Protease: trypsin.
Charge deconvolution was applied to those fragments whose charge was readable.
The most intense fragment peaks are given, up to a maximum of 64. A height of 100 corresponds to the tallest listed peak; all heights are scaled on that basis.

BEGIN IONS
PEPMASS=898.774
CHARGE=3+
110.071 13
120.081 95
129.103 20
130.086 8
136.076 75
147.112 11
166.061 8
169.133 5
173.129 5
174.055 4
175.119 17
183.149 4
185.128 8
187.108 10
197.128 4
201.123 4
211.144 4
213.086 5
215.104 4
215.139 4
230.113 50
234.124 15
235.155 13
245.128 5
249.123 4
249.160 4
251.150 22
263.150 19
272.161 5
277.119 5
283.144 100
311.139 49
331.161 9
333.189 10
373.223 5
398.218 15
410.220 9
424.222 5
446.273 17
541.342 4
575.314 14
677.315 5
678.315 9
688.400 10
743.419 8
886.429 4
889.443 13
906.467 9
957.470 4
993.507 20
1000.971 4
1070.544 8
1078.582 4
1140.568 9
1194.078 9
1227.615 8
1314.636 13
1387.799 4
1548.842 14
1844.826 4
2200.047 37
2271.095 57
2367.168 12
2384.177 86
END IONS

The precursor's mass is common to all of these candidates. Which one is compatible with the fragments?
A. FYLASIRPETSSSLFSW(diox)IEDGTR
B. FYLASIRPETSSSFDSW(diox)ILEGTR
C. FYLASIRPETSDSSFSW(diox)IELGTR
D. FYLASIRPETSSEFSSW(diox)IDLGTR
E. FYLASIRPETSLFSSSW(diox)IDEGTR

Choose C, FYLASIRPETSDSSFSW(diox)IELGTR.

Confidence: probable
Peak assignments: 175.12 y(1)+ | 333.19 y(3)+ | 446.27 y(4)+ | 575.31 y(5)+ | 688.40 y(6)+ | 906.47 y(7)+ | 993.51 y(8)+ | 1140.57 y(9)+ | 1227.62 y(10)+ | 1314.64 y(11)+ | 2200.05 y(19)+ | 2271.10 y(20)+ | 2384.18 y(21)+ | 311.14 b(2)+ | 424.22 b(3)+ | 889.44 y(7)-NH3+ | 2367.17 y(21)-NH3+ | 283.14 a(2)+ | 173.13 internal-SI-CO | 185.13 internal-LA | 201.12 internal-SI | 272.16 internal-LAS | 120.08 Imm-F | 136.08 Imm-Y